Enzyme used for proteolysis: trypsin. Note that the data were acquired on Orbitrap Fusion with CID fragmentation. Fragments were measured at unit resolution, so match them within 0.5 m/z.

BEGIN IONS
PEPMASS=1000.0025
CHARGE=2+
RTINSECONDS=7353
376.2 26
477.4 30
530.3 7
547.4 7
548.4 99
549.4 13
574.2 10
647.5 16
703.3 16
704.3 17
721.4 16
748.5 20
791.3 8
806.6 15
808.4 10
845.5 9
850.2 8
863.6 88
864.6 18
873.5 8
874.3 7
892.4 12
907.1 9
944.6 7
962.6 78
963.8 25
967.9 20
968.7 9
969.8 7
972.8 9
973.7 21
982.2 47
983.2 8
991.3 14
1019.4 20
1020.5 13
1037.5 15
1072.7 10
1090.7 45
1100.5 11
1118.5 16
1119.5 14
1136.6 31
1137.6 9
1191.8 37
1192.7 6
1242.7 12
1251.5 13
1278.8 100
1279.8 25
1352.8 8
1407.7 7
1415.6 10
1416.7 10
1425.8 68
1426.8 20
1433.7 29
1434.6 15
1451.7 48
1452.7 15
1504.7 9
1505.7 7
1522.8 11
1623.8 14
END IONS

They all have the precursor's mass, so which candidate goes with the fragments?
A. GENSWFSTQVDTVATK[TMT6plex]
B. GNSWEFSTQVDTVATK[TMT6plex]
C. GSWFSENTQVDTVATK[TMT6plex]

A

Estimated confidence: 99%
Assigned peaks:
1278.8: y10+
548.4: y3+
863.6: y6+
962.6: y7+
1425.8: y11+
1451.7: b13+
1090.7: y8+
1191.8: y9+
1136.6: b10+
477.4: y2+
1433.7: b13-H2O+
376.2: y1+
963.8: y7+ iso1
1279.8: y10+ iso1
1426.8: y11+ iso1
1019.4: b9-H2O+
748.5: y5+
864.6: y6+ iso1
704.3: b6-NH3+
703.3: b6-H2O+
647.5: y4+
721.4: b6+
1118.5: b10-H2O+
1452.7: b13+ iso1
806.6: y12++
1037.5: b9+
991.3: parent-H2O++
1623.8: b15+
1251.5: b11+
549.4: y3+ iso1
892.4: b8-NH3+
1522.8: b14+
574.2: b5+
1072.7: y8-H2O+
808.4: b7+
1137.6: b10+ iso1
907.1: y14++
1504.7: b14-H2O+
845.5: y6-H2O+
1352.8: b12+
791.3: b7-NH3+
850.2: y13++
944.6: y7-H2O+
530.3: y3-H2O+
1407.7: y11-H2O+
1192.7: y9+ iso1